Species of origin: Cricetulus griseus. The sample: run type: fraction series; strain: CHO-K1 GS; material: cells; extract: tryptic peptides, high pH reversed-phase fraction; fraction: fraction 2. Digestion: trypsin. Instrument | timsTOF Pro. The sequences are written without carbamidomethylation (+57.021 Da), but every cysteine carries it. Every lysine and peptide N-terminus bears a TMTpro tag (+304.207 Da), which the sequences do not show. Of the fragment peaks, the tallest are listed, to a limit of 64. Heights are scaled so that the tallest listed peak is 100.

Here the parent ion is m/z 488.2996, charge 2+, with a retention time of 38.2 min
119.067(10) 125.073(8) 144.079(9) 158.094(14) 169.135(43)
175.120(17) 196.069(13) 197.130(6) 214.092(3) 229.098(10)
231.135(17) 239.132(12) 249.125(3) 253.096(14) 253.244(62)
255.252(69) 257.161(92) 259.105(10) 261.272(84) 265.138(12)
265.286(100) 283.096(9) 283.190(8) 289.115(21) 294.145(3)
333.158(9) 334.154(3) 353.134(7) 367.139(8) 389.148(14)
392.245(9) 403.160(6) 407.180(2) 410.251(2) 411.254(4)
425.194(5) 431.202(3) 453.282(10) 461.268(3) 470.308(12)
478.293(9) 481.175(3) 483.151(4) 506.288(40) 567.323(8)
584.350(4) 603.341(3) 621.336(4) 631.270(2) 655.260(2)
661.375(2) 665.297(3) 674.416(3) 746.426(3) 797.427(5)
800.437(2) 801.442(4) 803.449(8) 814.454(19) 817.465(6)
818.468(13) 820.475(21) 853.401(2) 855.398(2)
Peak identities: {"175.120": "y1", "470.308": "y4", "584.350": "y6", "392.245": "b1", "506.288": "b3", "158.094": "y1-NH3", "257.161": "y2-NH3", "453.282": "y4-NH3", "567.323": "y6-NH3", "478.293": "a3"}
Ranking:
- SGGVPVR	0.70
- SGGPVVR	0.05
- another sequence or form	0.25
These differ by one swap of neighbours.
Neutral mass: 974.585 Da